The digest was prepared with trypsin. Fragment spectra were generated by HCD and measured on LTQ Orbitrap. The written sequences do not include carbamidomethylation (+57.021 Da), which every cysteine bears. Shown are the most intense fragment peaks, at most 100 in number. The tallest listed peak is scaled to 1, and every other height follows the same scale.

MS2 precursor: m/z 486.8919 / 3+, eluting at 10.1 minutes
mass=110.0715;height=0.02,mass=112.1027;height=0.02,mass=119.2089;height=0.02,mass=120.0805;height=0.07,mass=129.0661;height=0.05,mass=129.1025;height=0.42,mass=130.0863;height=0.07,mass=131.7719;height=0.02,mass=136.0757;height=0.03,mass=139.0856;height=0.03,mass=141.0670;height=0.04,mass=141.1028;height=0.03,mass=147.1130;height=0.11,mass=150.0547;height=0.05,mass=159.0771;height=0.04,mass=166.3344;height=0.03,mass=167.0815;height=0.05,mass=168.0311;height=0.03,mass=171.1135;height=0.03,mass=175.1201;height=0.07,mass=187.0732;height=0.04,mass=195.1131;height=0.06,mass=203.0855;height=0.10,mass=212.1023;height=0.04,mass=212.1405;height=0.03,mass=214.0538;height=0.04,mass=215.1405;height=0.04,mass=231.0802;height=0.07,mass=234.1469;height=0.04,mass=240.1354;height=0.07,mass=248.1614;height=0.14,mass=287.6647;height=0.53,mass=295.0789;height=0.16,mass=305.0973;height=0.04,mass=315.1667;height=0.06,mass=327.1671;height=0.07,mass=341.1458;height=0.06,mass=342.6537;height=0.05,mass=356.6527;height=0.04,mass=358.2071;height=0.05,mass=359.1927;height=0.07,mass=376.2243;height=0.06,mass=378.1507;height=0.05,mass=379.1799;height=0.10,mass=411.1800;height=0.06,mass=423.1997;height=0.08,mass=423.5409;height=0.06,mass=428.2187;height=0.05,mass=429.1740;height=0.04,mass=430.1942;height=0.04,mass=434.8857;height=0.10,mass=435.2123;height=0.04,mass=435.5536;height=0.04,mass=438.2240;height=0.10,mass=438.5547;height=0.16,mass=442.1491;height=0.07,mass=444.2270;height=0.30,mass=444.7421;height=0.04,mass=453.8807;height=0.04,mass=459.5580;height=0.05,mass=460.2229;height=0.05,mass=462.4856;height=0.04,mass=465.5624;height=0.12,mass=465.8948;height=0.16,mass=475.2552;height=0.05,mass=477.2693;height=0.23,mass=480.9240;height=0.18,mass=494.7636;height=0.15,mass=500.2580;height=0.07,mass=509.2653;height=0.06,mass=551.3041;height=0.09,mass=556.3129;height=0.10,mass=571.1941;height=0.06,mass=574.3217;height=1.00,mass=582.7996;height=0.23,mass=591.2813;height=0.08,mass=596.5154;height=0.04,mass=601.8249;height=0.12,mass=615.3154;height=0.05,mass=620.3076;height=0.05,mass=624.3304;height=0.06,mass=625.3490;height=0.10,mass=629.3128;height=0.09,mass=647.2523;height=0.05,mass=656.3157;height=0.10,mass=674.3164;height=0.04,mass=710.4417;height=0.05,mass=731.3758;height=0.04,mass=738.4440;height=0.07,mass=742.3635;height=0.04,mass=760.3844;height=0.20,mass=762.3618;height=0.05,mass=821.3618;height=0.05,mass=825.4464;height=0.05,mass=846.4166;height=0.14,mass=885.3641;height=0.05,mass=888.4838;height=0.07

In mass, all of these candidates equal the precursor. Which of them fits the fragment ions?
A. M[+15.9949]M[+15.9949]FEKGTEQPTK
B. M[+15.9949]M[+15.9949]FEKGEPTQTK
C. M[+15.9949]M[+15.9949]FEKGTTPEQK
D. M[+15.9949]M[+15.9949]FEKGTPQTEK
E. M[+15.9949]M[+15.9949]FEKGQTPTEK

Answer: B
Matched b and y ions per candidate: 12 for A, 16 for B, 11 for C, 11 for D and 10 for E.

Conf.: 99%
Fragment annotation: 147.1130 is y1+, 248.1614 is y2+, 376.2243 is y3+, 477.2693 is y4+, 574.3217 is y5+, 287.6647 is y5++, 760.3844 is y7+, 888.4838 is y8+, 444.7421 is y8++, 509.2653 is y9++, 582.7996 is y10++, 656.3157 is y11++, 295.0789 is b2+, 442.1491 is b3+, 571.1941 is b4+, 885.3641 is b7+, 129.1025 is y1-H2O+, 130.0863 is y1-NH3+, 358.2071 is y3-H2O+, 359.1927 is y3-NH3+, 556.3129 is y5-H2O+, 500.2580 is y9-H2O++, 231.0802 is b2-CH4SO+, 378.1507 is b3-CH4SO+, 341.1458 is b5-H2O++, 465.5624 is precursor-CH4SO+++, 159.0771 is internal GE-CO, 187.0732 is internal GE, 315.1667 is internal EKG, 327.1671 is internal PTQ, 428.2187 is internal PTQT, 120.0805 is Imm-F, 465.8948 is precursor-CH4SO+++ isotope